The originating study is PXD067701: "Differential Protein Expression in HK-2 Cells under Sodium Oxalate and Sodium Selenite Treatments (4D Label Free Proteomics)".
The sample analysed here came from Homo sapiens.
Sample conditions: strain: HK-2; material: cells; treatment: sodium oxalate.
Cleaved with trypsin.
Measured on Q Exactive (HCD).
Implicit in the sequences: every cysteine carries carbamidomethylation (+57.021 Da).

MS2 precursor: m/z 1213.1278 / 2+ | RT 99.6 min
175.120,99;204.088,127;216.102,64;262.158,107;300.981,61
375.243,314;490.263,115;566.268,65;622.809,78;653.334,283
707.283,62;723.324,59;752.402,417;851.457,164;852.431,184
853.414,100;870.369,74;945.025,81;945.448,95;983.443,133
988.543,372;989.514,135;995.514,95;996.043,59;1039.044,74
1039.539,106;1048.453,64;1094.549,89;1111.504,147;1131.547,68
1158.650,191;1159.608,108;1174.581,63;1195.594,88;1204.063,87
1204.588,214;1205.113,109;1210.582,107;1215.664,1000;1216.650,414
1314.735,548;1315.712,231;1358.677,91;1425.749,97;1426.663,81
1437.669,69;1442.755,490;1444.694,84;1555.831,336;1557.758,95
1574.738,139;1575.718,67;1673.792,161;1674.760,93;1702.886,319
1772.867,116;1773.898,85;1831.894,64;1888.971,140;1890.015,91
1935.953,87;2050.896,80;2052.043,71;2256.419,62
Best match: YGQSTGEFLQVGGIHVVYDLSR
Match probability: 0.99
Mods: none
Chemical formula: C109H165N29O34
Calculated monoisotopic mass: 2424.2074 Da
Matched intensity: 52%
Backbone bonds with an ion: 12 of 21
Source protein: 5'-nucleotidase (NT5E, P21589)
Location: 442-463
Precursor neutral mass: 2424.241 Da
Assigned peaks: y1 = 175.120; y4 = 490.263; y5 = 653.334; y6 = 752.402; y7 = 851.457; b8 = 870.369; b9 = 983.443; y18++ = 995.514; y19++ = 1039.044; y19++ isotope = 1039.539; y20-NH3++ = 1094.549; b10 = 1111.504; prec-NH3++ = 1204.588; b11 = 1210.582; y11 = 1215.664; y12 = 1314.735; y13-NH3 = 1425.749; y13 = 1442.755; y14 = 1555.831; b15-NH3 = 1557.758; b15 = 1574.738; b17 = 1772.867; y17 = 1888.971; b18 = 1935.953